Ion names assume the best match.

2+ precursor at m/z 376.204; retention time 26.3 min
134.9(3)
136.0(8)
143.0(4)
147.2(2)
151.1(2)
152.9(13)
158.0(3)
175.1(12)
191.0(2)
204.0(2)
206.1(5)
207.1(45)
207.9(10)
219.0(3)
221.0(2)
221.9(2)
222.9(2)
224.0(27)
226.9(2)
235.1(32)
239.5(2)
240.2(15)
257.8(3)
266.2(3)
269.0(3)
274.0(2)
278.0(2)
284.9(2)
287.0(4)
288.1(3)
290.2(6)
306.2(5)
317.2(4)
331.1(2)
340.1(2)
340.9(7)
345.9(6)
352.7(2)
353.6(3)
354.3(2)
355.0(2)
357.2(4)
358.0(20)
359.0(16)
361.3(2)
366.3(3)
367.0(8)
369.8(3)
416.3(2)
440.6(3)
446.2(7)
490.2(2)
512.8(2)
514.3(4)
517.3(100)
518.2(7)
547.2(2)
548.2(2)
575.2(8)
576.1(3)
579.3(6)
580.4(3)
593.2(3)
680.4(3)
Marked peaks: y1 147.2, y3 317.2, y4 446.2, y4²⁺ 224.0, y5 517.3, y6 680.4, b2 235.1, b3 306.2, a2 207.1, immonium Y 136.0, y5 M+1 518.2
Proposed peptides:
* AYAELGK 99%
Modifications: none | Molecular formula: C34H54N8O11 | Calculated mass: 750.3912 Da | Share of listed intensity explained: 51% | Organism: Acidithiobacillus caldus | Observed mass: 750.393 Da | Order taken from the database: L5-G6

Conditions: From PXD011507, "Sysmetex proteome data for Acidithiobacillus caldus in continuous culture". The sample is from Acidithiobacillus caldus. Recorded for this sample: strain: DSM 8584; genome: GCF_000175575.2; setting: axenic continuous culture, 38 °C; medium: Mackintosh basal salt medium with 5 mM potassium tetrathionate, pH 2.0. Proteins were cut into peptides with trypsin. Spectra from LTQ Orbitrap Elite, fragmentation method CID. The fragment scans are low resolution (about ±0.5 m/z).